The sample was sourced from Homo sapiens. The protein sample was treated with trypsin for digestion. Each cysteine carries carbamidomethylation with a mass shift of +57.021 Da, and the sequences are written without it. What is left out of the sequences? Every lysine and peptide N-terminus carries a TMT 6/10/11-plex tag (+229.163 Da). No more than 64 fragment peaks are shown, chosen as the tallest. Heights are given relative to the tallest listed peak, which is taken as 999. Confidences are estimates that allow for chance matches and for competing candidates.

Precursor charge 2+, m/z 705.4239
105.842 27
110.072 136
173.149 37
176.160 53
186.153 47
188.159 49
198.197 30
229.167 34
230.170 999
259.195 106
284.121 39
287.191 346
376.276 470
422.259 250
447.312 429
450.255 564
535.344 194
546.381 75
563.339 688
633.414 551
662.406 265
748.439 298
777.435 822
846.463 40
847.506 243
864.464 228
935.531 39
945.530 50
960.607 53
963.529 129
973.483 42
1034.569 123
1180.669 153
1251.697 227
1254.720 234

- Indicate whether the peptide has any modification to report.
  No modifications to list.

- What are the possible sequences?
  * GYLVDSVAK, 0.99

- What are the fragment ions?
  376.28: y1 +K | 447.31: y2 +A | 546.38: y3 +V | 633.41: y4 +S | 748.44: y5 +D | 847.51: y6 +V | 287.19: b1 +G | 450.26: b2 +Y | 563.34: b3 +L | 662.41: b4 +V | 777.44: b5 +D | 864.46: b6 +S | 963.53: b7 +V | 1034.57: b8 +A | 846.46: b6-H2O | 945.53: b7-H2O | 259.20: a1 | 422.26: a2 | 535.34: a3 | 230.17: tag ion